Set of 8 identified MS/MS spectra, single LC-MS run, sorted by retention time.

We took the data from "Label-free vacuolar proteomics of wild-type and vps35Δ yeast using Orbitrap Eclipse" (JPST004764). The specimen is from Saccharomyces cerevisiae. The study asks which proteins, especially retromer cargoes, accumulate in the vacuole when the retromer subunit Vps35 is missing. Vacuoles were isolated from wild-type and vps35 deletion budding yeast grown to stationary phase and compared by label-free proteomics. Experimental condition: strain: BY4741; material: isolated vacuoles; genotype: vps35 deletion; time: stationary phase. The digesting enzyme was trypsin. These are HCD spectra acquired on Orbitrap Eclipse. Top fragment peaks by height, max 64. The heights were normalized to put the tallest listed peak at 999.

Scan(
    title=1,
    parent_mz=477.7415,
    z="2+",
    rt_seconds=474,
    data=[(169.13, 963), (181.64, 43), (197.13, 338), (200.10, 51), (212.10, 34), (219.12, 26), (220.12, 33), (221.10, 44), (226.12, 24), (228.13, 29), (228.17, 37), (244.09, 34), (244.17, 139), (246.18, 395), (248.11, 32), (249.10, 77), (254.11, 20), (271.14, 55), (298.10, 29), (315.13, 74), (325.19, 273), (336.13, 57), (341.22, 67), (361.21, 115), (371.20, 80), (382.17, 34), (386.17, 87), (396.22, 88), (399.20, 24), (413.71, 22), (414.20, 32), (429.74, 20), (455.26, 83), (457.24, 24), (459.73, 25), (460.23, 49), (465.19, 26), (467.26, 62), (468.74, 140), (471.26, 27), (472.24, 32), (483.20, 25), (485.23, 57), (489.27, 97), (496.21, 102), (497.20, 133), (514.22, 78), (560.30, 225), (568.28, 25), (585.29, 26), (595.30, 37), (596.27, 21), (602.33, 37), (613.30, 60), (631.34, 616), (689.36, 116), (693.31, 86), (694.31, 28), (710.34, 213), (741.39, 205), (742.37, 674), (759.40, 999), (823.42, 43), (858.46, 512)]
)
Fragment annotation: 244.17 is y2+, 455.26 is y4+, 228.13 is y4++, 602.33 is y5+, 689.36 is y6+, 413.71 is y7++, 248.11 is b2-H2O+, 249.10 is b2-NH3+, 336.13 is b3-NH3+, 483.20 is b4-NH3+, 693.31 is b6-H2O+, 468.74 is precursor-H2O++
First choice: QHSFPNPK (high, 90%)
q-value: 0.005 | Source protein: Glucosidase 2 subunit alpha (ROT2, P38138)

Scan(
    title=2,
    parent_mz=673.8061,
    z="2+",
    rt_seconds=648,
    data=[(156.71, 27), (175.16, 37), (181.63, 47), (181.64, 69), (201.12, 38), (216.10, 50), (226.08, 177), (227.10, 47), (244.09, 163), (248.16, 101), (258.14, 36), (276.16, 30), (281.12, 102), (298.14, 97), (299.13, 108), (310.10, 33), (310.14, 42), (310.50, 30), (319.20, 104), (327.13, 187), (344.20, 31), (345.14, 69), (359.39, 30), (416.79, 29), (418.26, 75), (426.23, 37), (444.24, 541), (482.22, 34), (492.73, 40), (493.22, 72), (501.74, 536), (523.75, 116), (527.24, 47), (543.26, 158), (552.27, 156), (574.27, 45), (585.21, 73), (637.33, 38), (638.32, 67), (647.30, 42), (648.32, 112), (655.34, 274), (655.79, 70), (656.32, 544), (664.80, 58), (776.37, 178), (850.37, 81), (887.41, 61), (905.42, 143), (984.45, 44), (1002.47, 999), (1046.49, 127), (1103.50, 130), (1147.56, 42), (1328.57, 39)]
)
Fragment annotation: 248.16 is y2+, 319.20 is y3+, 418.26 is y4+, 648.32 is y6+, 776.37 is y7+, 905.42 is y8+, 1002.47 is y9+, 501.74 is y9++, 552.27 is y10++, 244.09 is b2+, 345.14 is b3+, 887.41 is y8-H2O+, 984.45 is y9-H2O+, 492.73 is y9-H2O++, 493.22 is y9-NH3++, 543.26 is y10-H2O++, 226.08 is b2-H2O+, 327.13 is b3-H2O+, 216.10 is a2+, 664.80 is precursor-H2O++, 227.10 is internal PE, 585.21 is internal PEQDD
First choice: ENTPEQDDVATK (very high, 99%)
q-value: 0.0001 | Source protein: DNA topoisomerase 2 (TOP2, P06786)

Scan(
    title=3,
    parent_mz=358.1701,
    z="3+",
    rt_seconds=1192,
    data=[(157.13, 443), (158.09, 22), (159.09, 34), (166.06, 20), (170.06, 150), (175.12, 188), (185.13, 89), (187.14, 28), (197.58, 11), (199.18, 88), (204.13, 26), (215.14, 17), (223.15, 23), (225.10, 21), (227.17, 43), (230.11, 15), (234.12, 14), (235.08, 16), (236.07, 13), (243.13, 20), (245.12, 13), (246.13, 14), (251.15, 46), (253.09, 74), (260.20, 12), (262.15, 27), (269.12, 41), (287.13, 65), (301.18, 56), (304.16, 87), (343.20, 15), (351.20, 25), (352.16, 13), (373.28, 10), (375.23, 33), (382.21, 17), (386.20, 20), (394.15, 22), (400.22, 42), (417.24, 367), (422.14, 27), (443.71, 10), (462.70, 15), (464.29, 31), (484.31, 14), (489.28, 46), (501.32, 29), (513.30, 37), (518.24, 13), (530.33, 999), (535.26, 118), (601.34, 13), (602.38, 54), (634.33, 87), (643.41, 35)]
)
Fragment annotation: 175.12 is y1+, 262.15 is y2+, 375.23 is y3+, 535.26 is y4+, 634.33 is y5+, 386.20 is y6++, 443.71 is y7++, 158.09 is y1-NH3+, 245.12 is y2-NH3+, 518.24 is y4-NH3+, 159.09 is imm(W)
First choice: WDHVC(cam)LSR (high, 90%)
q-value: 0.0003 | Source protein: Calcium permeable stress-gated cation channel 1 (CSC1, Q06538)

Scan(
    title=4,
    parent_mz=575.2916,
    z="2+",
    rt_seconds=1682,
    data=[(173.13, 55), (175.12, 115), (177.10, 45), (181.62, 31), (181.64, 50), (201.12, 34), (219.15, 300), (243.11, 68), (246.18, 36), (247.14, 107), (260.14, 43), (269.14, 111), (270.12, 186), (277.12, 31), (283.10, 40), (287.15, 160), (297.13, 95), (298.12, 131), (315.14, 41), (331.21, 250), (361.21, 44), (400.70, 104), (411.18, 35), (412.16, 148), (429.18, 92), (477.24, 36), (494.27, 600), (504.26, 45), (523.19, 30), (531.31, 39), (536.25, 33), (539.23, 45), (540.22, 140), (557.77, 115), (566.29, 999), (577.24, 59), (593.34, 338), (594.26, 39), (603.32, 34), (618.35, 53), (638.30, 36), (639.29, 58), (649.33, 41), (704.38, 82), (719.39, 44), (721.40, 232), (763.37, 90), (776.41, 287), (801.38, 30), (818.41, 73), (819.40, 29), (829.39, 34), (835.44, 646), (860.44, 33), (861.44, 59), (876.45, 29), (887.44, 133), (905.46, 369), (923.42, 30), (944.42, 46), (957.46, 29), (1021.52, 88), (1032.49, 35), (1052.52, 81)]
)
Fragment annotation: 175.12 is y1+, 331.21 is y3+, 494.27 is y4+, 593.34 is y5+, 721.40 is y6+, 835.44 is y7+, 1021.52 is y8+, 315.14 is b2+, 429.18 is b3+, 477.24 is y4-NH3+, 818.41 is y7-NH3+, 297.13 is b2-H2O+, 298.12 is b2-NH3+, 411.18 is b3-H2O+, 412.16 is b3-NH3+, 539.23 is b4-H2O+, 540.22 is b4-NH3+, 638.30 is b5-H2O+, 639.29 is b5-NH3+, 957.46 is b8-H2O+, 287.15 is a2+, 566.29 is precursor-H2O++, 243.11 is internal NQ
First choice: QWNQVYGVR (very high, 99%)
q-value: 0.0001 | Source protein: Alpha-1,2-mannosyltransferase ALG9 (ALG9, P53868)

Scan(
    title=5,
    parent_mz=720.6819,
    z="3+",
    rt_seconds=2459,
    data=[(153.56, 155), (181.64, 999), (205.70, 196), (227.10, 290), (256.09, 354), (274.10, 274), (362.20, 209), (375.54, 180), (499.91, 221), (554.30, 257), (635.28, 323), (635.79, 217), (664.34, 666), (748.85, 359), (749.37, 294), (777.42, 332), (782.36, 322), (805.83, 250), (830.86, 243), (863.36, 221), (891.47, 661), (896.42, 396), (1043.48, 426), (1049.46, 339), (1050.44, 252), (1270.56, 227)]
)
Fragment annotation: 362.20 is y3+, 782.36 is y7+, 896.42 is y8+, 1043.48 is y9+, 635.28 is y11++, 748.85 is y13++, 664.34 is b6+, 777.42 is b7+, 891.47 is b8+, 227.10 is internal PE
First choice: LHEGLNINPEFNGSFENTK (high, 90%)
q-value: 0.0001 | Source protein: Ubiquitin carboxyl-terminal hydrolase MIY1 (YPL191C, Q08930)

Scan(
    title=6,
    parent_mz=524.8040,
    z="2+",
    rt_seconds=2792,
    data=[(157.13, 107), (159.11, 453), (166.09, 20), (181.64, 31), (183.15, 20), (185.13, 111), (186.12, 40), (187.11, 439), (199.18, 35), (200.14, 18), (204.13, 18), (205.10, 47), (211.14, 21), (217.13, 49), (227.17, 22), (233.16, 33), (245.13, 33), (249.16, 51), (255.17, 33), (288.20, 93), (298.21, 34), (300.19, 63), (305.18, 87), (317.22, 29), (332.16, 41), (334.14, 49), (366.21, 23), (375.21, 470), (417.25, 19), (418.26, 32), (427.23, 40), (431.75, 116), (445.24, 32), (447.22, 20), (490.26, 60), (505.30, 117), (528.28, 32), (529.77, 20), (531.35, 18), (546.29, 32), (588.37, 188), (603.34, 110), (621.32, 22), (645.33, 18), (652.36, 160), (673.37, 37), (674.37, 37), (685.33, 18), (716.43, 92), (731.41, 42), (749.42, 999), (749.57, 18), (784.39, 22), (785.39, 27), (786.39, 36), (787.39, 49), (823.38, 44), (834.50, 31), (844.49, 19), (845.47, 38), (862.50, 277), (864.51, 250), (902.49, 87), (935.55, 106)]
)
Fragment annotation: 204.13 is y2+, 305.18 is y3+, 418.26 is y4+, 505.30 is y5+, 652.36 is y6+, 749.42 is y7+, 375.21 is y7++, 862.50 is y8+, 431.75 is y8++, 187.11 is b2+, 300.19 is b3+, 845.47 is b8+, 902.49 is b9+, 186.12 is y2-H2O+, 731.41 is y7-H2O+, 366.21 is y7-H2O++, 844.49 is y8-H2O+, 159.11 is a2+, 183.15 is internal LP-CO, 211.14 is internal LP, 217.13 is internal PF-CO, 245.13 is internal PF, 332.16 is internal PFS, 445.24 is internal LPFS, 546.29 is internal PFSIT
First choice: SVLPFSITGK (very high, 99%)
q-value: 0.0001 | Source protein: Lysophosphatidic acid:oleoyl-CoA acyltransferase 1 (LOA1, Q06508)
Likely interfering peptide: FGELLSDIR/2 at m/z 525.28, with 205.10 is b2+, 288.20 is y2+, 334.14 is b3+, 447.22 is b4+, 490.26 is y4+, 603.34 is y5+, 716.43 is y6+

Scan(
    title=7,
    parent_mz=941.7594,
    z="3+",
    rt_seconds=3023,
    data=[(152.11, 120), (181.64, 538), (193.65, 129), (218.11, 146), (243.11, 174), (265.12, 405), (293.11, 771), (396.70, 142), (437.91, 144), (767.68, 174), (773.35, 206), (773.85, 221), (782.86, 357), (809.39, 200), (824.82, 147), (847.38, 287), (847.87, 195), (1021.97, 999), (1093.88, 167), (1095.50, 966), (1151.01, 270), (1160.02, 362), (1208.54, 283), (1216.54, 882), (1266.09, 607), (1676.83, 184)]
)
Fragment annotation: 809.39 is y6+, 782.86 is y13++, 847.38 is y14++, 1021.97 is y17++, 1095.50 is y18++, 1216.54 is y20++, 1266.09 is y21++, 293.11 is b2+, 773.85 is y13-H2O++, 1151.01 is y19-NH3++, 265.12 is a2+, 243.11 is internal NQ
First choice: YEVNQFYSVENRPESGDLEMNFR (high, 90%)
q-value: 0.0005 | Source protein: Lethal(2) giant larvae protein homolog SRO7 (SRO7, Q12038)

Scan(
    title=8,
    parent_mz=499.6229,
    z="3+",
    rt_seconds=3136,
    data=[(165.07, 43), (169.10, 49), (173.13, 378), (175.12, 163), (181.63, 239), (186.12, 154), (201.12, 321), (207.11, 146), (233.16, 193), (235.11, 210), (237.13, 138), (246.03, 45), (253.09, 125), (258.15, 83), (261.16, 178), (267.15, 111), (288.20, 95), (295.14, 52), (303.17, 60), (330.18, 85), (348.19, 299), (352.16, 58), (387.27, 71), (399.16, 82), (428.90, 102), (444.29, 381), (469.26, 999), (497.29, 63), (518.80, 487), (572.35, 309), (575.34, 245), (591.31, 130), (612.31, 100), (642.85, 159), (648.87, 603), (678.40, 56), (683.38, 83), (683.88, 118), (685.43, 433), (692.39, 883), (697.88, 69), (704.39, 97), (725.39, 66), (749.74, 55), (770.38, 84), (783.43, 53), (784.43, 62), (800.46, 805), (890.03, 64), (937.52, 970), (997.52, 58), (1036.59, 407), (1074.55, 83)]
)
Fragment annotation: 175.12 is y1+, 288.20 is y2+, 387.27 is y3+, 444.29 is y4+, 572.35 is y5+, 685.43 is y6+, 800.46 is y7+, 937.52 is y8+, 469.26 is y8++, 1036.59 is y9+, 518.80 is y9++, 575.34 is y10++, 648.87 is y11++, 692.39 is y12++, 201.12 is b2+, 348.19 is b3+, 783.43 is y7-NH3+, 683.38 is y12-H2O++, 683.88 is y12-NH3++, 330.18 is b3-H2O+, 173.13 is a2+, 207.11 is internal SF-CO, 233.16 is internal FL-CO, 235.11 is internal SF, 237.13 is internal VH, 253.09 is internal HD, 261.16 is internal FL, 352.16 is internal VHD, 497.29 is internal FLVH
First choice: LSFLVHDLQGVIR (very high, 99%)
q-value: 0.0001 | Source protein: Regulator of V-ATPase in vacuolar membrane protein 1 (RAV1, P47104)